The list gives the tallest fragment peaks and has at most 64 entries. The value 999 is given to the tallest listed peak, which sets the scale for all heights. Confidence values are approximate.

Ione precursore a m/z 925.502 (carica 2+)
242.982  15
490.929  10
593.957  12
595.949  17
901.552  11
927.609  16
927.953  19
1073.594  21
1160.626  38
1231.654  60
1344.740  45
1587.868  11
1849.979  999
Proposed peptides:
1) VYSGVLASGDGVINSVKGK, 0.90
Mods: none
Formula: C81H136N22O27
Calculated mass: 1848.9945 Da
Matched intensity: 15%
Backbone bonds with an ion: 6 of 18
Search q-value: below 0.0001
Protein's organism: Pseudomonas fluorescens
Precursor neutral mass: 1848.989 Da
Order not fixed by the main ion series: V1-Y2, S3-V5, G9-D10, G11-K19
Peak labels: 901.552 y9, 1073.594 y11, 1160.626 y12, 1231.654 y13, 1344.740 y14, 1587.868 y17

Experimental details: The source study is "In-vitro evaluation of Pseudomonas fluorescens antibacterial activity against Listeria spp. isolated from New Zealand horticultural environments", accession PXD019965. The sample material stems from Pseudomonas fluorescens. The sample: material: cells; medium: BHI broth; time: 24 h growth; extract: whole-cell lysate, tryptic digest. The enzyme used for digestion was trypsin. The measurements were made on TripleTOF 6600.